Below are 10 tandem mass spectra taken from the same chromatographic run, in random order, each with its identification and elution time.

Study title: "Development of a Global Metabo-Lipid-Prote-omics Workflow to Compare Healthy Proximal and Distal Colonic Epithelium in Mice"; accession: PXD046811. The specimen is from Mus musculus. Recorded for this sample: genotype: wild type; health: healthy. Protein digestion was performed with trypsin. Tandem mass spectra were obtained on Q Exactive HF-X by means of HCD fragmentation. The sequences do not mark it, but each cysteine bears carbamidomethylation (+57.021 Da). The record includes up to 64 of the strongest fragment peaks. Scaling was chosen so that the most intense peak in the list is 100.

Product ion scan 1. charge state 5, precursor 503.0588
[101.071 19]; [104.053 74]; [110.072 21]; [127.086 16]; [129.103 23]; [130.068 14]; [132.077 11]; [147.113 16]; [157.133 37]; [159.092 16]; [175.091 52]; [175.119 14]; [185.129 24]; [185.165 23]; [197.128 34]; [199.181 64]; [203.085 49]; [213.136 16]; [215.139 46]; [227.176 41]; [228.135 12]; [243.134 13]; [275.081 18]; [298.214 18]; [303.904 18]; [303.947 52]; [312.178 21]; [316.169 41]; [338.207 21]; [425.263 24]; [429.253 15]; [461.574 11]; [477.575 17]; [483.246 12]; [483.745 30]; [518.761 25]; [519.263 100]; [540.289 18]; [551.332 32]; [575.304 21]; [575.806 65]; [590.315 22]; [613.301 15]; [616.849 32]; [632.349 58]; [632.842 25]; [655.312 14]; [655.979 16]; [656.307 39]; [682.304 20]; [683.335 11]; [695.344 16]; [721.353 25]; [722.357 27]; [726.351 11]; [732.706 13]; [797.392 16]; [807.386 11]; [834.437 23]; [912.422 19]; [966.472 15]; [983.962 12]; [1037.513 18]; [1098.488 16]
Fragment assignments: 101.071 (immonium Q); 104.053 (immonium M); 110.072 (immonium H); 159.092 (immonium W); 175.091 (a2); 175.119 (y1); 203.085 (b2); 213.136 (y3++); 298.214 (internal-ALL); 312.178 (y2); 316.169 (b3); 425.263 (y3); 429.253 (b4); 540.289 (y4); 655.312 (y5); 682.304 (y11++); 726.351 (y6); 732.706 (y18+++); 797.392 (y7); 807.386 (y13++); 912.422 (y8); 983.962 (y16-NH3++); 1098.488 (y9)
Sequence: MALLVQELLHHQWDAADDIHR
Conf.: 99%
Eluted at 100.5 min

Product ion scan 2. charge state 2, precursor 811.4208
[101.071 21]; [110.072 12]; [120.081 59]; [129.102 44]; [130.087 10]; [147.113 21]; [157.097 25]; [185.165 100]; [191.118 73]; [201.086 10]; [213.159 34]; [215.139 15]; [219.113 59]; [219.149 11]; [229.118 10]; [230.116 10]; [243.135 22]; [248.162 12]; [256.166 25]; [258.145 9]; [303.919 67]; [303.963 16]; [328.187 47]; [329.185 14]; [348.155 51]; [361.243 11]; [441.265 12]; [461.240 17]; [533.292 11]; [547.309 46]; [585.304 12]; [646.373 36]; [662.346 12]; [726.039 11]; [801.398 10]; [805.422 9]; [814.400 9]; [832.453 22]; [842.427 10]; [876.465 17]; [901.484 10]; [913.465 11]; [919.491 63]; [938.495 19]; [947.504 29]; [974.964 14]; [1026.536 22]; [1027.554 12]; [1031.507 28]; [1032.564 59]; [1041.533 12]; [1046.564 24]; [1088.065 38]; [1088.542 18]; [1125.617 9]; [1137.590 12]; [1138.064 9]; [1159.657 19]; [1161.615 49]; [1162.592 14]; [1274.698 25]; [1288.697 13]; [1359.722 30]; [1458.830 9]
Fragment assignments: 120.081 (immonium F); 129.102 (y1-H2O); 130.087 (y1-NH3); 147.113 (y1); 191.118 (a2); 219.113 (b2); 248.162 (y2); 348.155 (b3); 361.243 (y3); 461.240 (b4); 547.309 (y5); 646.373 (y6); 832.453 (y7); 901.484 (y8-H2O); 919.491 (y8); 1032.564 (y9); 1161.615 (y10); 1274.698 (y11)
Sequence: AFELELSWVGELTK
Conf.: 90%
Eluted at 116.9 min

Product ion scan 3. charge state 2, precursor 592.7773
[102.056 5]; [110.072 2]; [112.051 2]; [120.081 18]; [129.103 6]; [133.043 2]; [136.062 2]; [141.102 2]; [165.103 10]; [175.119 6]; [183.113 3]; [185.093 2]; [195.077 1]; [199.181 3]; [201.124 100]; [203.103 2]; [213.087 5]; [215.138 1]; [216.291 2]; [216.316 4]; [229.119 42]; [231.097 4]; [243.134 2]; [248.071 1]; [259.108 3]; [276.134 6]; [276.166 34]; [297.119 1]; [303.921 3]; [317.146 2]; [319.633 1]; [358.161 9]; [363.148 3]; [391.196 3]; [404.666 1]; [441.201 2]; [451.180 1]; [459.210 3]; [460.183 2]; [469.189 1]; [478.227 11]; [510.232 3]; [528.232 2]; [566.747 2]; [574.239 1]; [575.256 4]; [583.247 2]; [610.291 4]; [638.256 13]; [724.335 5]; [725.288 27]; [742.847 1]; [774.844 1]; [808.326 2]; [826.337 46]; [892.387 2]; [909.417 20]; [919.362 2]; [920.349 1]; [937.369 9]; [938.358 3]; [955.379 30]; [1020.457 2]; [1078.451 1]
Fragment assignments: 120.081 (immonium F); 175.119 (y1); 259.108 (b2-NH3); 276.134 (b2); 276.166 (y2); 510.232 (y9-H2O++); 575.256 (b5); 610.291 (y5); 724.335 (y6); 892.387 (y8-NH3); 909.417 (y8); 1020.457 (y9-NH3)
Sequence: FQGQNGNYTR
Conf.: 99%
Probable co-eluting peptide: DLETSCSDTR, charge 2, m/z 592.25; its peaks: 229.119 (b2); 358.161 (b3); 391.196 (y3); 459.210 (b4); 478.227 (y4); 638.256 (y5); 725.288 (y6); 826.337 (y7); 955.379 (y8)
Eluted at 30.2 min

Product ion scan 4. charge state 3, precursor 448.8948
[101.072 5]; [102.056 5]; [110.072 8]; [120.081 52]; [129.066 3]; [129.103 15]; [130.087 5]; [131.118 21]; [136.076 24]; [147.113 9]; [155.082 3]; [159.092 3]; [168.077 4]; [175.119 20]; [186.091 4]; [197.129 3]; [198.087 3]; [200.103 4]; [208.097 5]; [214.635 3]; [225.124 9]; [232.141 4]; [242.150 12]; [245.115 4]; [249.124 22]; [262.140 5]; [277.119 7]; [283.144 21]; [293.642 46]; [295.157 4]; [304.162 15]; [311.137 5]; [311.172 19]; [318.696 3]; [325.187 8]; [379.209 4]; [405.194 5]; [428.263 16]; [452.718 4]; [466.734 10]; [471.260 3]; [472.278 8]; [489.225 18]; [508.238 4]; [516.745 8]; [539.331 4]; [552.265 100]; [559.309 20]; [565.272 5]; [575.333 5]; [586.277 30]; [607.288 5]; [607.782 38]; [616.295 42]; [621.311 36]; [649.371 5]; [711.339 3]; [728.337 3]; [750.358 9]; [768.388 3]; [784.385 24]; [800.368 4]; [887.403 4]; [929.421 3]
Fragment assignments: 101.072 (immonium Q); 102.056 (immonium E); 159.092 (immonium W); 175.119 (y1); 225.124 (b2-NH3); 242.150 (b2); 295.157 (y4++); 304.162 (y2); 452.718 (y6++); 508.238 (y7-NH3++); 516.745 (y7++); 552.265 (y8++); 607.288 (y9-H2O++); 607.782 (y9-NH3++); 616.295 (y9++); 887.403 (y6-NH3)
Sequence: LQAQWEREER
Conf.: 99%
Eluted at 40.4 min

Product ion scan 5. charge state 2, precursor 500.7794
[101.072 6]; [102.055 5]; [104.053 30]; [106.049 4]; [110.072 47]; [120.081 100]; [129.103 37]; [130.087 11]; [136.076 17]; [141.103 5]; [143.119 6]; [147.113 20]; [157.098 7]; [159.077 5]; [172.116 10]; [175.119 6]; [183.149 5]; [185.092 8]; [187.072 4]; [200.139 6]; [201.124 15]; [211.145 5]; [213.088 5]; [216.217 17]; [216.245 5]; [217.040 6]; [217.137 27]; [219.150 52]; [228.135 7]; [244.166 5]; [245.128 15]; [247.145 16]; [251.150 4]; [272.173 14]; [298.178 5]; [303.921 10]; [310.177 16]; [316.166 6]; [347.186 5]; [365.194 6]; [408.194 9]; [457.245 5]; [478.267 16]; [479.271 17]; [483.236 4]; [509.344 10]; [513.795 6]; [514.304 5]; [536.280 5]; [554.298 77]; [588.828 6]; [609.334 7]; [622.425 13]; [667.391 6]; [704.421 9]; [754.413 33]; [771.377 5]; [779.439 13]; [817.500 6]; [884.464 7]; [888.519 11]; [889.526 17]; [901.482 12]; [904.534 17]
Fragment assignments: 120.081 (immonium F); 129.103 (y1-H2O); 130.087 (y1-NH3); 136.076 (immonium Y); 147.113 (y1); 183.149 (internal-IP-CO); 201.124 (internal-SI); 211.145 (internal-IP); 219.150 (a2); 245.128 (internal-PF); 247.145 (b2); 298.178 (internal-SIP); 310.177 (y2); 316.166 (b3-H2O); 408.194 (internal-PFY); 457.245 (y3); 554.298 (y4); 754.413 (y6); 884.464 (y7-NH3); 901.482 (y7)
Sequence: VFSIPFYK
Conf.: 99%
Eluted at 92.2 min

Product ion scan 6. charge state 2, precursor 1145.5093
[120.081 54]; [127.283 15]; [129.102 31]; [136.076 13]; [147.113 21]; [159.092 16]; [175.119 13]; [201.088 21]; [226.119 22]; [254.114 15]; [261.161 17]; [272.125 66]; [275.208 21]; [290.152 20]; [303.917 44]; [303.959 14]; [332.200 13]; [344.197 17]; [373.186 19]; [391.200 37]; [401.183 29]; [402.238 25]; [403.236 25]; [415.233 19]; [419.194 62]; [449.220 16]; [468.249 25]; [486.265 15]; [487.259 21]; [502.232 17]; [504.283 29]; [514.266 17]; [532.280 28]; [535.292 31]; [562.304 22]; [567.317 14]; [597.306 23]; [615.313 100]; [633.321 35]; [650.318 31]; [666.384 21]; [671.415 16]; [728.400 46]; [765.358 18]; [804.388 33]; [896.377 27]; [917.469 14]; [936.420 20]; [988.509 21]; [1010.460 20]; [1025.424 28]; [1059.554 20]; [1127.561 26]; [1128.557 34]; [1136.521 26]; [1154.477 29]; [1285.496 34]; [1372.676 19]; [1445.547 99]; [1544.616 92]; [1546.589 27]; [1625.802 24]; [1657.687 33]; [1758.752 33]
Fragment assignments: 120.081 (immonium F); 129.102 (y1-H2O); 147.113 (y1); 201.088 (b2); 254.114 (b3-H2O); 261.161 (internal-FL); 272.125 (b3); 275.208 (y2); 290.152 (internal-AAF); 332.200 (internal-AFL); 391.200 (a4); 401.183 (b4-H2O); 403.236 (internal-AAFL); 419.194 (b4); 504.283 (a5); 514.266 (b5-H2O); 532.280 (b5); 535.292 (y4); 615.313 (b6-H2O); 633.321 (b6); 650.318 (y5); 728.400 (b7-H2O); 936.420 (y15++); 1025.424 (y8); 1154.477 (y9); 1445.547 (y11); 1544.616 (y12); 1657.687 (y13); 1758.752 (y14)
Sequence: EAAFLTIVCMEEMDDMEKK
Conf.: 99%
Eluted at 102.5 min

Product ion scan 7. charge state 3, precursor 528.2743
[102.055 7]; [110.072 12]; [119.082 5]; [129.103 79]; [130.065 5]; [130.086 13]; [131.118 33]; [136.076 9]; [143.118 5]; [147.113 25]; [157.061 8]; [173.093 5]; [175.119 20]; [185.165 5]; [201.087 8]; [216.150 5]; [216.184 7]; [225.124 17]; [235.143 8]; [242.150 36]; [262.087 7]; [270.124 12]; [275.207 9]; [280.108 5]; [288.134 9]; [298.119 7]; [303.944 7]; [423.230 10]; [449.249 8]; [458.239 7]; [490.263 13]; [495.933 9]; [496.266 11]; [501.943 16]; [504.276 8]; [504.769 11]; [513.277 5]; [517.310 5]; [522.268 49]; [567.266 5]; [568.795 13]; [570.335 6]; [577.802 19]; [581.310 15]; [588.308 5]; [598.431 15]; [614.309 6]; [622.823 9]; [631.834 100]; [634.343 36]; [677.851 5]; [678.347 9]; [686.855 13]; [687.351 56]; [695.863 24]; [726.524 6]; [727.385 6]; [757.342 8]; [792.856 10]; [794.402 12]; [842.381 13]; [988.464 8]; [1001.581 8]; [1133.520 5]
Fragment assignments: 102.055 (a1); 110.072 (immonium H); 175.119 (y1); 288.134 (a2); 298.119 (b2-H2O); 423.230 (y10+++); 449.249 (y7++); 504.276 (y8-H2O++); 504.769 (y8-NH3++); 513.277 (y8++); 517.310 (y4); 522.268 (p-H2O+++); 568.795 (y9-H2O++); 577.802 (y9++); 634.343 (y10++); 727.385 (y11++)
Sequence: EWLEQHKDKVDR
Conf.: 90%
Eluted at 34.4 min

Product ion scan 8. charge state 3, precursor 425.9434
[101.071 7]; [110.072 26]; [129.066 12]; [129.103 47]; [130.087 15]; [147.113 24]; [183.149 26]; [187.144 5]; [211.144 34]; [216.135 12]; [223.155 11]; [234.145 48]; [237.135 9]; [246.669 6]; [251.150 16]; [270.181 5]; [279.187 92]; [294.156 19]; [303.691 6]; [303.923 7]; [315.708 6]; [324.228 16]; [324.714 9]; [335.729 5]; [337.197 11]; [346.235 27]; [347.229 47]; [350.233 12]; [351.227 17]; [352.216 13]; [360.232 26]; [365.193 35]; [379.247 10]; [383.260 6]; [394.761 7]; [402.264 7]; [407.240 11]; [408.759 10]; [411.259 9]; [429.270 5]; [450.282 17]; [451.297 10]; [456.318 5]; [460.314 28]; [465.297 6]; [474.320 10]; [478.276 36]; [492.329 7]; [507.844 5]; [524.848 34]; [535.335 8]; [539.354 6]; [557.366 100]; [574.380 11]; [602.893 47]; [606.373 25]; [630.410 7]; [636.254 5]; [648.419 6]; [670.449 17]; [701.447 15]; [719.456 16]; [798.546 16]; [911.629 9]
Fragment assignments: 101.071 (a2); 110.072 (immonium H); 129.066 (b2); 129.103 (y1-H2O); 130.087 (y1-NH3); 147.113 (y1); 183.149 (internal-LP-CO); 211.144 (internal-LP); 216.135 (y2-H2O); 223.155 (internal-HI-CO); 234.145 (y2); 237.135 (internal-VH); 251.150 (internal-HI); 270.181 (y5-H2O++); 279.187 (y5++); 294.156 (internal-GVH); 303.691 (b6++); 324.228 (internal-LPL); 335.729 (y6++); 337.197 (a4); 347.229 (y3); 350.233 (y9+++); 351.227 (b7-H2O++); 360.232 (b7++); 365.193 (b4); 379.247 (internal-HIK); 383.260 (y10+++); 402.264 (y11+++); 407.240 (internal-GVHI); 408.759 (b8++); 411.259 (internal-PLLS); 450.282 (a5); 456.318 (y8++); 460.314 (y4); 465.297 (b9++); 478.276 (b5); 492.329 (internal-HIKL); 524.848 (y9++); 539.354 (y5-H2O); 557.366 (y5); 574.380 (y10++); 602.893 (y11++); 606.373 (b6); 670.449 (y6); 701.447 (b7-H2O); 719.456 (b7); 798.546 (y7); 911.629 (y8)
Sequence: AGVHIKLPLLSK
Conf.: 99%
Eluted at 78.1 min

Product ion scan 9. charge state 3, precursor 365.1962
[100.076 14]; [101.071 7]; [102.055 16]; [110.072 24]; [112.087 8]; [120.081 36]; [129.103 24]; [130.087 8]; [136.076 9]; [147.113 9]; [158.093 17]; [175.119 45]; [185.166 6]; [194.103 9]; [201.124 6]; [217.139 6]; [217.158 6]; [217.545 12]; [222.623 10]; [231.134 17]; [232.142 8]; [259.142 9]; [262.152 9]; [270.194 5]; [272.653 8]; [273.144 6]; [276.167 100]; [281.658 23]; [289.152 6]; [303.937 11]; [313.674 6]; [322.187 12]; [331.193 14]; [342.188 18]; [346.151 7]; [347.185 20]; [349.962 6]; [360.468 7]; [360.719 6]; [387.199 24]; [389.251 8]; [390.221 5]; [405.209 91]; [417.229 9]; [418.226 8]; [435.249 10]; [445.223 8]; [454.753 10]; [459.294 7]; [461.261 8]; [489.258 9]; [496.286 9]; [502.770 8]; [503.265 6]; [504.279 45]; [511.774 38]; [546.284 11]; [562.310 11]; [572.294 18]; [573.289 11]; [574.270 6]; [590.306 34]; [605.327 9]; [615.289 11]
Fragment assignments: 102.055 (immonium E); 112.087 (immonium R-NH3); 120.081 (immonium F); 158.093 (a2); 175.119 (y1); 194.103 (y3-H2O++); 201.124 (internal-TV); 259.142 (y2-NH3); 276.167 (y2); 342.188 (b3); 387.199 (y3-H2O); 405.209 (y3); 454.753 (y7++); 461.261 (a4); 489.258 (b4); 502.770 (y8-H2O++); 503.265 (y8-NH3++); 504.279 (y4); 511.774 (y8++); 562.310 (a5); 572.294 (b5-H2O); 590.306 (b5); 605.327 (y5)
Sequence: ANRFTVETR
Conf.: 99%
Eluted at 35.4 min

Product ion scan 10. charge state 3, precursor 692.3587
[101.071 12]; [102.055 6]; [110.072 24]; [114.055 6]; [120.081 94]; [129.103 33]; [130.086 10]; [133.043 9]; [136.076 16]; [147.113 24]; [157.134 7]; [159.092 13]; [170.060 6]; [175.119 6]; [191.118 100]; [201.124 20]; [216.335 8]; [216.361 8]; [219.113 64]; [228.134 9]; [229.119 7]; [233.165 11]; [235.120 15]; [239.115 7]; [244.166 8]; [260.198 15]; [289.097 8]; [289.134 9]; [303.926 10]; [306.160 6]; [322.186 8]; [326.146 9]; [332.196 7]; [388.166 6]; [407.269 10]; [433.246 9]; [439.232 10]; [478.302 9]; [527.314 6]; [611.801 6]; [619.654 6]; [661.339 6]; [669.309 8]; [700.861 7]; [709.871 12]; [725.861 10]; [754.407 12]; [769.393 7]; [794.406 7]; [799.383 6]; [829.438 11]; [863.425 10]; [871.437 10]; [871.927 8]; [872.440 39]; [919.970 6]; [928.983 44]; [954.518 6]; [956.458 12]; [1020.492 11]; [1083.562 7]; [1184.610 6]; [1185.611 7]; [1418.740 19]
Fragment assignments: 102.055 (immonium E); 110.072 (immonium H); 120.081 (immonium F); 129.103 (y1-H2O); 130.086 (y1-NH3); 147.113 (y1); 191.118 (a2); 201.124 (internal-LS); 219.113 (b2); 235.120 (internal-HP); 239.115 (internal-TH); 260.198 (y2); 326.146 (internal-STH); 332.196 (b3); 407.269 (y3); 439.232 (internal-LSTH); 478.302 (y4); 611.801 (b11++); 619.654 (y16+++); 661.339 (b12++); 700.861 (y12-H2O++); 709.871 (y12++); 725.861 (b13-H2O++); 754.407 (y6); 769.393 (y13-H2O++); 799.383 (b14++); 863.425 (y15-H2O++); 872.440 (y15++); 919.970 (y16-H2O++); 928.983 (y16++); 954.518 (y8); 1083.562 (y9); 1184.610 (y10); 1185.611 (y10 M+1); 1418.740 (y12)
Sequence: AFLSTHPHTETVFEAFLK
Conf.: 99%
Eluted at 93.2 min